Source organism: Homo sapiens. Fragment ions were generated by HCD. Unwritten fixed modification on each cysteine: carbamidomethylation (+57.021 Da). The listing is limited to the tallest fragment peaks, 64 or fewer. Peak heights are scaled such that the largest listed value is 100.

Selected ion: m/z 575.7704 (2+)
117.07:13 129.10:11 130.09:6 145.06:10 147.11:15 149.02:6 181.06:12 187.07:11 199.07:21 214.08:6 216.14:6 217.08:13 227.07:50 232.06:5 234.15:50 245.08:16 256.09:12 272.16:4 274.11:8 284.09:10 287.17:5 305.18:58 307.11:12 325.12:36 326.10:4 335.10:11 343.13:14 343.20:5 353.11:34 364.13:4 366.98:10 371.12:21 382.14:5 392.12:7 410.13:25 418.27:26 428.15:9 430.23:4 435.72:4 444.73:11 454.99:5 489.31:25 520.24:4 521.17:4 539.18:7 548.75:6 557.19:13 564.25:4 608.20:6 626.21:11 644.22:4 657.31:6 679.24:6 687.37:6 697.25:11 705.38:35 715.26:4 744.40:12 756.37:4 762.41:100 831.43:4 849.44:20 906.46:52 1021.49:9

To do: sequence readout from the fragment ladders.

A precursor at m/z 575.7704 with charge 2+ means a neutral mass of 1149.526 Da.

y-ion series, C-terminus onward, starting at 19.018 (water plus a proton):
y1 147.11: +128.09 = K
y2 234.15: +87.04 = S
y3 305.18: +71.03 = A
y4 418.27: +113.09 = L/I
y5 489.31: +71.04 = A
y7 705.38: +216.07 = possibly D + T, or E + S (order not shown)
y8 762.41: +57.03 = G
y9 849.44: +87.03 = S
y10 906.46: +57.02 = G
y11 1021.49: +115.03 = D
Going from the last y ion to the whole peptide (MH+): 129.04 = E

These steps get as far as EDGSG[216.07]ALASK, leaving the gaps open. Read L as L or I.

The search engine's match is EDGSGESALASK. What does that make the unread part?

216.07 = ES (calculated 216.075)
Its calculated mass is 1149.515 Da, and the precursor gives 1149.526.

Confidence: 99%
Ion assignments: 147.11 = y1 +K, 234.15 = y2 +S, 305.18 = y3 +A, 418.27 = y4 +L, 489.31 = y5 +A, 705.38 = y7 +ES, 762.41 = y8 +G, 849.44 = y9 +S, 906.46 = y10 +G, 1021.49 = y11 +D, 245.08 = b2 +ED, 129.10 = y1-H2O, 130.09 = y1-NH3, 216.14 = y2-H2O, 287.17 = y3-H2O, 687.37 = y7-H2O, 744.40 = y8-H2O, 831.43 = y9-H2O, 444.73 = y10-H2O^2+, 227.07 = b2-H2O, 284.09 = b3-H2O, 371.12 = b4-H2O, 428.15 = b5-H2O, 557.19 = b6-H2O, 644.22 = b7-H2O, 715.26 = b8-H2O, 217.08 = a2, 274.11 = a3, 117.07 = int(GS-CO), 145.06 = int(GS), 187.07 = int(GE), 272.16 = int(SAL)